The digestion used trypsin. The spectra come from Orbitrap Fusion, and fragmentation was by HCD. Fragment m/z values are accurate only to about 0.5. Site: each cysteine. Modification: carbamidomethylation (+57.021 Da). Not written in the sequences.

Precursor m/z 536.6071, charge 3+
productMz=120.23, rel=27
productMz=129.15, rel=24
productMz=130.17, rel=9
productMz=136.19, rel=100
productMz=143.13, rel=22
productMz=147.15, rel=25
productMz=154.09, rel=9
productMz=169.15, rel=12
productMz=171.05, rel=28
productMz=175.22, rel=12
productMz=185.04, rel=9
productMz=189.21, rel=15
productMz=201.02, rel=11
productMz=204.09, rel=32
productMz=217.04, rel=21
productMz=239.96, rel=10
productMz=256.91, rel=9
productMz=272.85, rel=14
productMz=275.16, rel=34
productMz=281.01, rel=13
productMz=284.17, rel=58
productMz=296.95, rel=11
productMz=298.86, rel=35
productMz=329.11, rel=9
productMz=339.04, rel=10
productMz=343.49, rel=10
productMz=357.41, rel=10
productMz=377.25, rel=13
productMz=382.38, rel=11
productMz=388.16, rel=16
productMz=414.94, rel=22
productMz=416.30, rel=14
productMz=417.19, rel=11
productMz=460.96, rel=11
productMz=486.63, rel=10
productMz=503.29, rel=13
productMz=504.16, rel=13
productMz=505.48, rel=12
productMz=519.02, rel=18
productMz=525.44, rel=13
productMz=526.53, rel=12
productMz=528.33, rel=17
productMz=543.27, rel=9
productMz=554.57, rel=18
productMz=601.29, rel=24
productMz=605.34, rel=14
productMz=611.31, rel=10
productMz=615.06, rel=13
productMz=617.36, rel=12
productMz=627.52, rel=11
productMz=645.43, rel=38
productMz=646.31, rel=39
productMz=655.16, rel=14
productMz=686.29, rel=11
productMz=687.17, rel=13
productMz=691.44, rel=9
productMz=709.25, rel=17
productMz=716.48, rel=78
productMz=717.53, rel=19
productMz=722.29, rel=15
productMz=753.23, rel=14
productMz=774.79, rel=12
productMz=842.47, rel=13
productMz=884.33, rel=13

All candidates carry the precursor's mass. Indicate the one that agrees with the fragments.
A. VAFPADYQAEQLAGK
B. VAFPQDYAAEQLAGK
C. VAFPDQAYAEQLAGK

A
Match counts for b and y ions: 11 for A, 9 for B and 8 for C.

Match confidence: very strong, 99%
What each peak is: 120.23 -> imm F, 136.19 -> imm Y, 143.13 -> a2, 147.15 -> y1, 171.05 -> b2, 204.09 -> y2, 275.16 -> y3, 388.16 -> y4, 504.16 -> y9^2+, 601.29 -> b6, 645.43 -> y6, 646.31 -> y12^2+, 716.48 -> y7, 717.53 -> y7 iso1